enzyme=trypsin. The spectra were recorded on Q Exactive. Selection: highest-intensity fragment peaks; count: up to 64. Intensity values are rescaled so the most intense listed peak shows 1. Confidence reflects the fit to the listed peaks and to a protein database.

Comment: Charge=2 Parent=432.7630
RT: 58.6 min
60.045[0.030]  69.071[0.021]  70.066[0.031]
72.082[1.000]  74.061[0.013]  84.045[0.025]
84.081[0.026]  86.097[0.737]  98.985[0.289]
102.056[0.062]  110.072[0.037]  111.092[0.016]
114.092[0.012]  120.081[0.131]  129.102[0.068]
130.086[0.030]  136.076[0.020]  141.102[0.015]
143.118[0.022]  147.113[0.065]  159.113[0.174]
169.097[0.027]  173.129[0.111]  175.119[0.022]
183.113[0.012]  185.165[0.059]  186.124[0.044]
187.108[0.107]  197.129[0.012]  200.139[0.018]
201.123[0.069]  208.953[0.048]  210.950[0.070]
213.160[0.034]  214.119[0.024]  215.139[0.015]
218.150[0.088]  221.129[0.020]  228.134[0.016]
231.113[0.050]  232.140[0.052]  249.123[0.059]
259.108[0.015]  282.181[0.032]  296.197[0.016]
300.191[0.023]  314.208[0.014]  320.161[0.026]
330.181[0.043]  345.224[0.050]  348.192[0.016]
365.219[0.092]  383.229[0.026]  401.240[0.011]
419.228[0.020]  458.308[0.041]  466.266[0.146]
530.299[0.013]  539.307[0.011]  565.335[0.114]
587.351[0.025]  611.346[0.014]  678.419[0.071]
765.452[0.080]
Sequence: VSIVTFAK (high, 99%)
Mods: none
Formula: C41H69N9O11
Error: -0.2 ppm
Intensity explained: 75%
Fragment matches: Imm-S = 60.045; Imm-V = 72.082; Imm-T = 74.061; Imm-K-NH3 = 84.081; Imm-L/I = 86.097; Imm-F = 120.081; y1-H2O = 129.102; y1-NH3 = 130.086; y1 = 147.113; a2 = 159.113; b2-H2O = 169.097; IV-CO internal = 185.165; b2 = 187.108; y2-H2O = 200.139; y2-NH3 = 201.123; IV internal = 213.160; y2 = 218.150; TF-CO internal = 221.129; TF-H2O internal = 231.113; TF internal = 249.123; b3-H2O = 282.181; IVT-H2O internal = 296.197; b3 = 300.191; IVT internal = 314.208; TFA internal = 320.161; y3-NH3 = 348.192; y3 = 365.219; y7^2 = 383.229; SIVT internal = 401.240; VTFA internal = 419.228; y4 = 466.266; y5 = 565.335; y6 = 678.419; y7 = 765.452